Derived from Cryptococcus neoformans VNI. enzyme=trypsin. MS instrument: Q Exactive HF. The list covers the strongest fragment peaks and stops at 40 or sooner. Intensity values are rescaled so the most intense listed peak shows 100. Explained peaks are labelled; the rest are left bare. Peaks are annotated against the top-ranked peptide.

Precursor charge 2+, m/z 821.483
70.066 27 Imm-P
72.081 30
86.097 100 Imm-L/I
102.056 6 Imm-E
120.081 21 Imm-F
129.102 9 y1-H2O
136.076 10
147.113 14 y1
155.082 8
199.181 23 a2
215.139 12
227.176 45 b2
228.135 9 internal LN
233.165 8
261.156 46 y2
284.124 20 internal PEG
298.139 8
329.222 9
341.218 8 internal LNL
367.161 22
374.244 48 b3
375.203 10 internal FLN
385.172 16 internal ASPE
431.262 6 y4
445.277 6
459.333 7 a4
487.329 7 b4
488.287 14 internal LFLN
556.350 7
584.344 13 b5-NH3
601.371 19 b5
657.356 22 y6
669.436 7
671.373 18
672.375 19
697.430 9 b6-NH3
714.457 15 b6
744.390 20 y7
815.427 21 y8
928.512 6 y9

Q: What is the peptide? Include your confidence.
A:
* ILFLNLIASPEGINK [firm]

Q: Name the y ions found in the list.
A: y1, y2, y4, y6, y7, y8 and y9.

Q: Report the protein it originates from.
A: uracil phosphoribosyltransferase (CNAG_02337, J9VLZ5), residues 178 to 192.